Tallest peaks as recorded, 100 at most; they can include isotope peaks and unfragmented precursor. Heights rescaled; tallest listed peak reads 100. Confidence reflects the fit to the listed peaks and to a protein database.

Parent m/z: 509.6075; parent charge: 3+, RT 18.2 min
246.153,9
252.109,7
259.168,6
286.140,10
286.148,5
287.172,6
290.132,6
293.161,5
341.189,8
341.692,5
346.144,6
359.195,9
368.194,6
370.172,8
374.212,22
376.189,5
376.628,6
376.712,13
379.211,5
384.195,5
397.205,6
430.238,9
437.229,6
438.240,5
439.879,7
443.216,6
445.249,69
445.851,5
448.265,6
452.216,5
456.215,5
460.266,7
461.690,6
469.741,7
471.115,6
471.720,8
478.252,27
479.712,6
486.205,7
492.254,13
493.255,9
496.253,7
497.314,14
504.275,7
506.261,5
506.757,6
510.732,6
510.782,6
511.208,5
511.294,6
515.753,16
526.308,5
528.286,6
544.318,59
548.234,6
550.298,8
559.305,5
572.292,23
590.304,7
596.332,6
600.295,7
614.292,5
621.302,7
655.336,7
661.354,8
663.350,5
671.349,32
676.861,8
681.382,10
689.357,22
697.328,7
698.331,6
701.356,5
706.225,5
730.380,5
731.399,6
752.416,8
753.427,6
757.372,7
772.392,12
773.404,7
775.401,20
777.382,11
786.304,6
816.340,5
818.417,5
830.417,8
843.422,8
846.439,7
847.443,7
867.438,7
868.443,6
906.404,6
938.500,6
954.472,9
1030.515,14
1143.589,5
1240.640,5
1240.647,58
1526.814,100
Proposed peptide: K[Carbamidomethyl]TPLYDAHVAAGAR
Confidence in the match: 0.75
Alternatives: [Carbamidomethyl]-KTPLYDAHVAAGAR (prob. 0.15)
Too few site-determining ions to place the modification firmly.
Source protein: aminomethyltransferase (gcvT, A0A0H3CD57)
Position in protein: 13-26
Neutral mass: 1525.801 Da
Peak identities (first sequence): y2 at 246.153 | y3-17 at 286.148 | b2 at 287.172 | y7^2+ at 341.189 | y7^2+ M+1 at 341.692 | y8-17^2+ at 368.194 | y4 at 374.212 | y8^2+ at 376.712 | internal AHVA at 379.211 | y5 at 445.249 | b8^2+ at 492.254 | b4 at 497.314 | y10-18^2+ at 506.757 | y10^2+ at 515.753 | y6 at 544.318 | y11^2+ at 572.292 | y13^2+ at 671.349 | b13^2+ at 676.861 | y7 at 681.382 | internal PLYDAH at 697.328 | internal PLYDAH M+1 at 698.331 | y8 at 752.416 | b6 at 775.401 | b7 at 846.439 | b7 M+1 at 847.443 | y9 at 867.438 | y9 M+1 at 868.443 | y10 at 1030.515 | y11 at 1143.589 | y12 at 1240.640 | parent at 1526.814

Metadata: Derived from Caulobacter vibrioides NA1000. Experimental condition: strain: NA1000; medium: PYE. Protein cleavage by trypsin. Mass spectrometer: timsTOF Pro.